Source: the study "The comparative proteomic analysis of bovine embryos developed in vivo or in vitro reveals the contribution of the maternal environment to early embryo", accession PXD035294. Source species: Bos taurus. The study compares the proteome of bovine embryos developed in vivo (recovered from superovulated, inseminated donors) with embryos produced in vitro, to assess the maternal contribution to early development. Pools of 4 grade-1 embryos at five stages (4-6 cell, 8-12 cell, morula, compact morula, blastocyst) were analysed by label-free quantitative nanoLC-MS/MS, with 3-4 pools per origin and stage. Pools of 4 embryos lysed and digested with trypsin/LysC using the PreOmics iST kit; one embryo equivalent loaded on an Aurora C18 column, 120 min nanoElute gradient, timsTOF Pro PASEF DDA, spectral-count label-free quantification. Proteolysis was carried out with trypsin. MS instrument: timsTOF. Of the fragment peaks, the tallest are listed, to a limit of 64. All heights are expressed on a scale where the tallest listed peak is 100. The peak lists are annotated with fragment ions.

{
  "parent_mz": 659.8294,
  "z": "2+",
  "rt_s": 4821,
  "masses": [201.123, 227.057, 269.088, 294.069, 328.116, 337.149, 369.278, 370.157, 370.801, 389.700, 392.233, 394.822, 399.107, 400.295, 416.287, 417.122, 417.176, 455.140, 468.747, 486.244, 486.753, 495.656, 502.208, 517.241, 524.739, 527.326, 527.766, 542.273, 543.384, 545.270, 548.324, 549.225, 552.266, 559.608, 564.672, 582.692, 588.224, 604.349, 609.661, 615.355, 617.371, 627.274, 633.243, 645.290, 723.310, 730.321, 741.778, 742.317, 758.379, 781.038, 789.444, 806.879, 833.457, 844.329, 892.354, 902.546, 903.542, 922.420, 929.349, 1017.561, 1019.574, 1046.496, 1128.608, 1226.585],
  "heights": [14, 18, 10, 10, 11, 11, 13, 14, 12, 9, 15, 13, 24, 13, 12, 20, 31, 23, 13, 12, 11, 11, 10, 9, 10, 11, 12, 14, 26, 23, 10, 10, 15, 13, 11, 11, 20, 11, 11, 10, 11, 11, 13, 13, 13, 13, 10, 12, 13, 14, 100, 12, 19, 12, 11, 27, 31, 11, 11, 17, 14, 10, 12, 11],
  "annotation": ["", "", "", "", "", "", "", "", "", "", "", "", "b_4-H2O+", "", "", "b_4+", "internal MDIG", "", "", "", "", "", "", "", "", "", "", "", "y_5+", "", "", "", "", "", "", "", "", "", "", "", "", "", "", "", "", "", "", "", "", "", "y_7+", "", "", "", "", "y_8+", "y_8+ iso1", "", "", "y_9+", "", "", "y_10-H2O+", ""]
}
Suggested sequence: DGEDLMDIGILK - high, 90%
PTMs: none
Calculated mass: 1317.6486 Da
Mass error: -3.3 ppm
Order not shown by the fragments: D1-E3, M6-D7, I8-K12